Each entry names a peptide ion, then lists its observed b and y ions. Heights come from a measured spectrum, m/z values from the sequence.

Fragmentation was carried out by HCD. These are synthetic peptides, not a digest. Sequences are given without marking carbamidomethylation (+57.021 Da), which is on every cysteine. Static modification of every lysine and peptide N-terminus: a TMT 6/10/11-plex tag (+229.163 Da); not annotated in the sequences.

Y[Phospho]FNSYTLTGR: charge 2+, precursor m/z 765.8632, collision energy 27
- 175.119 (809) "y1"
- 232.140 (869) "y2"
- 333.188 (999) "y3"
- 446.272 (729) "y4"
- 473.200 (849) "b1"
- 547.320 (949) "y5"
- 620.268 (380) "b2"
- 710.383 (370) "y6"
- 797.415 (529) "y7"
- 821.343 (340) "b4"
- 911.458 (410) "y8"
- 984.407 (579) "b5"
- 1058.526 (460) "y9"
- 1085.454 (390) "b6"
- 1198.538 (350) "b7"
- 1356.607 (280) "b9"

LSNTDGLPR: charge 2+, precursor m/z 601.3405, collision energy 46
- 175.119 (360) "y1"
- 272.172 (370) "y2"
- 343.254 (280) "b1"
- 385.256 (30) "y3"
- 430.286 (180) "b2"
- 442.277 (999) "y4"
- 544.329 (180) "b3"
- 557.304 (40) "y5"
- 645.377 (70) "b4"
- 658.352 (20) "y6"
- 760.404 (420) "b5"
- 772.395 (20) "y7"
- 817.425 (310) "b6"
- 859.427 (70) "y8"
- 930.509 (20) "b7"

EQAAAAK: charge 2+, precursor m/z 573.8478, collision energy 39
- 359.213 (999) "b1"
- 376.276 (809) "y1"
- 447.313 (559) "y2"
- 487.271 (659) "b2"
- 518.350 (500) "y3"
- 558.308 (649) "b3"
- 589.387 (729) "y4"
- 629.346 (889) "b4"
- 660.424 (689) "y5"
- 700.383 (729) "b5"
- 771.420 (519) "b6"
- 788.483 (669) "y6"

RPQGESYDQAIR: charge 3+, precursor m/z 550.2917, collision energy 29
- 175.119 (190) "y1"
- 288.203 (10) "y2"
- 359.240 (20) "y3"
- 386.271 (20) "b1"
- 399.227 (80) "b5++"
- 442.743 (20) "b6++"
- 483.324 (10) "b2"
- 487.299 (420) "y4"
- 524.275 (50) "b7++"
- 581.788 (999) "b8++"
- 602.326 (90) "y5"
- 632.302 (50) "y11++"
- 645.817 (220) "b9++"
- 681.336 (450) "b10++"
- 737.878 (220) "b11++"
- 765.389 (60) "y6"
- 852.421 (80) "y7"
- 1038.485 (30) "y9"

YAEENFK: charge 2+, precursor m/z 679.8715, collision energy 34
- 376.276 (759) "y1"
- 393.234 (859) "b1"
- 464.271 (539) "b2"
- 523.344 (440) "y2"
- 593.313 (559) "b3"
- 637.387 (500) "y3"
- 722.356 (410) "b4"
- 766.430 (599) "y4"
- 836.399 (460) "b5"
- 895.472 (400) "y5"
- 966.509 (999) "y6"
- 983.467 (310) "b6"

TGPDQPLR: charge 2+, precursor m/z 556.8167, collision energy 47
- 175.119 (859) "y1"
- 288.203 (50) "y2"
- 331.218 (260) "b1"
- 385.256 (240) "y3"
- 388.239 (480) "b2"
- 485.292 (20) "b3"
- 513.314 (709) "y4"
- 600.319 (999) "b4"
- 628.341 (20) "y5"
- 725.394 (30) "y6"
- 728.378 (350) "b5"
- 782.416 (100) "y7"

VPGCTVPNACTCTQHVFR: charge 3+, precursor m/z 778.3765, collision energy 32
- 175.119 (150) "y1"
- 322.187 (230) "y2"
- 329.239 (529) "b1"
- 421.256 (130) "y3"
- 483.313 (130) "b3"
- 558.315 (190) "y4"
- 604.769 (50) "y9++"
- 640.287 (110) "y10++"
- 643.344 (220) "b4"
- 686.373 (100) "y5"
- 697.309 (60) "y11++"
- 744.391 (799) "b5"
- 787.421 (110) "y6"
- 843.460 (999) "b6"
- 947.452 (190) "y7"
- 1006.471 (50) "b16++"
- 1048.499 (210) "y8"
- 1054.555 (40) "b8"
- 1208.530 (130) "y9"
- 1279.567 (90) "y10"
- 1393.610 (50) "y11"
- 1490.663 (370) "y12"

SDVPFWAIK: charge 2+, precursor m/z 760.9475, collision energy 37
- 317.202 (60) "b1"
- 376.276 (340) "y1"
- 432.229 (999) "b2"
- 489.360 (190) "y2"
- 531.298 (420) "b3"
- 560.397 (220) "y3"
- 628.350 (60) "b4"
- 746.476 (140) "y4"
- 775.419 (140) "b5"
- 893.545 (50) "y5"
- 961.498 (90) "b6"
- 990.597 (410) "y6"
- 1032.535 (130) "b7"
- 1089.666 (90) "y7"
- 1145.619 (50) "b8"
- 1204.693 (20) "y8"

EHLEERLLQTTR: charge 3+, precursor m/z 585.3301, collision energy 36
- 175.119 (450) "y1"
- 248.639 (80) "b2++"
- 276.167 (60) "y2"
- 305.182 (60) "b3++"
- 359.213 (230) "b1"
- 369.703 (140) "b4++"
- 377.214 (90) "y3"
- 434.224 (60) "b5++"
- 444.275 (250) "y7++"
- 496.272 (460) "b2"
- 505.273 (200) "y4"
- 508.796 (999) "y8++"
- 512.275 (180) "b6++"
- 568.817 (60) "b7++"
- 573.317 (50) "y9++"
- 609.356 (190) "b3"
- 618.357 (250) "y5"
- 625.359 (130) "b8++"
- 629.859 (80) "y10++"
- 689.388 (250) "b9++"
- 698.389 (350) "y11++"
- 731.441 (320) "y6"
- 738.398 (460) "b4"
- 739.912 (120) "b10++"
- 790.436 (210) "b11++"
- 867.441 (90) "b5"
- 887.542 (10) "y7"
- 1016.585 (10) "y8"